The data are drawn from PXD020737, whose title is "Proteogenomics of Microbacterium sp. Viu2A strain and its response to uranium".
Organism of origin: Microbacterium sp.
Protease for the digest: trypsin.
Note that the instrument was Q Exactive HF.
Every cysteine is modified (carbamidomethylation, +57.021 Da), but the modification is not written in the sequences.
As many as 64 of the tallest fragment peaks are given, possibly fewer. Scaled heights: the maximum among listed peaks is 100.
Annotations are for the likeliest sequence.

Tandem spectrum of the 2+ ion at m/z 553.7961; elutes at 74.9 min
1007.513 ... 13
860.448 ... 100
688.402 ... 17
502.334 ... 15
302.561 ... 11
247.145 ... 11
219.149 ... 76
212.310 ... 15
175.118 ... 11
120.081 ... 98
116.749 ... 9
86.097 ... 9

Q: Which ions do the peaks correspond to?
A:
- immonium L/I, 86.097
- immonium F, 120.081
- y1, 175.118
- a2, 219.149
- b2, 247.145
- y4, 502.334
- y6, 688.402
- y8, 860.448
- y9, 1007.513

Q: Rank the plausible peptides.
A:
1) VFGDADLLTR (prob. 0.99)

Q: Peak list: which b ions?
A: b2.

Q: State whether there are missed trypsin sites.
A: None present.

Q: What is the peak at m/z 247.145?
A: The peak at m/z 247.145 belongs to b2, i.e. the first 2 residues (VF), charge 1+.

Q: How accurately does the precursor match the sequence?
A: Against the calculated m/z of 553.7957, the error is +0.8 ppm.